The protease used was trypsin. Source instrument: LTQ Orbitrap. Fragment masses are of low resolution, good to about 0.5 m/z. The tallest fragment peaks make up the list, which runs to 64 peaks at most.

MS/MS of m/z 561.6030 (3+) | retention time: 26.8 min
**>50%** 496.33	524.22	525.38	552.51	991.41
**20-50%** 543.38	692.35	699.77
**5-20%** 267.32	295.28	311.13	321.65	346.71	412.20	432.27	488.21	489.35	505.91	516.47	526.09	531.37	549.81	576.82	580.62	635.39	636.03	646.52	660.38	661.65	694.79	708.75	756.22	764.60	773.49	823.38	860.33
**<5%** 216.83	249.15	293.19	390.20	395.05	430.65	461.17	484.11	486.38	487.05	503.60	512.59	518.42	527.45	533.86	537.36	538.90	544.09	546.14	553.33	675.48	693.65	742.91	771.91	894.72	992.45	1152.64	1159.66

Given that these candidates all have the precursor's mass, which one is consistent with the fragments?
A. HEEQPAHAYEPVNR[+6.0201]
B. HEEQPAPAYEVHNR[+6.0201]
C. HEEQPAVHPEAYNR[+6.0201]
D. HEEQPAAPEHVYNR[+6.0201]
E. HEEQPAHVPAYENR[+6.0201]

Chosen: B (HEEQPAPAYEVHNR[+6.0201]). b and y ions matched to peaks: 14 for A, 26 for B, 14 for C, 19 for D and 14 for E.

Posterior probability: 0.99
Marked peaks: b2-H2O (249.15) | y2 (295.28) | b5²⁺ (311.13) | b6²⁺ (346.71) | y6²⁺ (412.20) | y3 (432.27) | y8²⁺ (496.33) | b4 (524.22) | y4 (531.37) | b10²⁺ (576.82) | y10²⁺ (580.62) | y5 (660.38) | b6 (692.35) | b12²⁺ (694.79) | y12-H2O²⁺ (699.77) | y12²⁺ (708.75) | y13-H2O²⁺ (764.60) | y13²⁺ (773.49) | y6 (823.38) | b8 (860.33) | y8 (991.41) | y8 isotope (992.45) | b10 (1152.64) | y10 (1159.66)